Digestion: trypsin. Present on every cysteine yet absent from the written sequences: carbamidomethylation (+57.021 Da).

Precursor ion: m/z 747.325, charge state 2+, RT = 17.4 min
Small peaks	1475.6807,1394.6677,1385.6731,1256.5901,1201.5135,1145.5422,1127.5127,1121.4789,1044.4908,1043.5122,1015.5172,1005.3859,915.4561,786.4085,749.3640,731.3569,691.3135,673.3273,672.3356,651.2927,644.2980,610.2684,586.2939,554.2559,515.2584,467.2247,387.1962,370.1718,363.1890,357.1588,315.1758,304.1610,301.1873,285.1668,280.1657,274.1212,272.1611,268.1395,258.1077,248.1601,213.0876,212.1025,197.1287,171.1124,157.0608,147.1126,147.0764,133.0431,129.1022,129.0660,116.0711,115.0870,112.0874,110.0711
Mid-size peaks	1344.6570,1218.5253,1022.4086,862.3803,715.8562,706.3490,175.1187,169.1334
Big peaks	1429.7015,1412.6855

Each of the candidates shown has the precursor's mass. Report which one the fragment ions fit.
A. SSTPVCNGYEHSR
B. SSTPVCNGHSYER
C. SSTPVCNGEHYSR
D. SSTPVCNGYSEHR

B, that is, SSTPVCNGHSYER. Matched ions (b and y): 6 for A, 9 for B, 6 for C and 6 for D.

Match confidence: confident
Annotated peaks: y1 175.1187 | y2 304.1610 | y3 467.2247 | y4 554.2559 | y5 691.3135 | y7 862.3803 | y8 1022.4086 | y9 1121.4789 | y10 1218.5253 | y8-NH3 1005.3859 | y10-NH3 1201.5135 | y11-H2O^2 651.2927 | b2-H2O 157.0608 | b3-H2O 258.1077 | a2 147.0764 | internal PVC 357.1588 | immonium H 110.0711 | immonium R-NH3 112.0874 | immonium C(cam) 133.0431